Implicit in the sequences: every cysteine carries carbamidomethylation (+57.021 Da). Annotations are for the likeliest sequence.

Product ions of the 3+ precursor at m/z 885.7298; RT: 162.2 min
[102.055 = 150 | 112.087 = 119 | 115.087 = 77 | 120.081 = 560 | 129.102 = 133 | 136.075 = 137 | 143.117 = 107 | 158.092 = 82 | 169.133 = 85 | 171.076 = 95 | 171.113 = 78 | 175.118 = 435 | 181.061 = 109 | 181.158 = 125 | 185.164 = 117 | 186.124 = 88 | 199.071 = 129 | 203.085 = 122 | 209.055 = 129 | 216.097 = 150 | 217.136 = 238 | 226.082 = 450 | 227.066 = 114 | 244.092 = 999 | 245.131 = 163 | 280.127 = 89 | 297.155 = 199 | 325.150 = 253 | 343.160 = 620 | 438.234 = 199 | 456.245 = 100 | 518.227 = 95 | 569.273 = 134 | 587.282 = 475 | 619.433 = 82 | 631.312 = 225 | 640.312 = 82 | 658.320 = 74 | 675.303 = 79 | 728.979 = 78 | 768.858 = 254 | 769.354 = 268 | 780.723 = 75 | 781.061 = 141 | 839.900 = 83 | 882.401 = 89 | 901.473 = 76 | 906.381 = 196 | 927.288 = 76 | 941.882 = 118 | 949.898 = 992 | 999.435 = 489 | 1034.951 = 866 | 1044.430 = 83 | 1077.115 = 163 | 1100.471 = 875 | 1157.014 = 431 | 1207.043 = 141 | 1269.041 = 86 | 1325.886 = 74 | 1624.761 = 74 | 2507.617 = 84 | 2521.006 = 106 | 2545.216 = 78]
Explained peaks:
a(1) 102.06
immonium R-NH3 112.09
immonium F 120.08
internal-AV-CO 143.12
y(1)-NH3 158.09
internal-AV 171.11
y(1) 175.12
internal-MA 203.09
a(2) 216.10
internal-LM-CO 217.14
b(2)-H2O 226.08
b(2)-NH3 227.07
b(2) 244.09
internal-LM 245.13
b(3)-H2O 325.15
b(3) 343.16
b(4)-H2O 438.23
b(4) 456.25
y(4) 518.23
b(5)-H2O 569.27
b(5) 587.28
y(5) 631.31
b(6)-H2O 640.31
b(6) 658.32
y(13)++ 768.86
y(13)++ 13C 769.35
y(15)++ 906.38
y(16)++ 949.90
y(17)++ 999.44
y(18)++ 1034.95
y(19)++ 1100.47
y(20)++ 1157.01
Interpretation: ENVLMAVSCDTFDAAREDINNDR
Est. probability: 99%
Modified residues: only the fixed ones; Molecular formula: C107H171N33O42S2; Mass error: -0.9 ppm; Share of listed intensity explained: 76%; Bonds covered: 11 of 22; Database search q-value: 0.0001; From protein: Major sperm protein (Bm5393, A0A0J9XQ06); Residues: 67-89; Taxon: Brugia malayi

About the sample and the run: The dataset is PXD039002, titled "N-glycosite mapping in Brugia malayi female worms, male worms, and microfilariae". The sample analysed here came from Brugia malayi. enzyme=trypsin. Mass spectrometer: Q Exactive.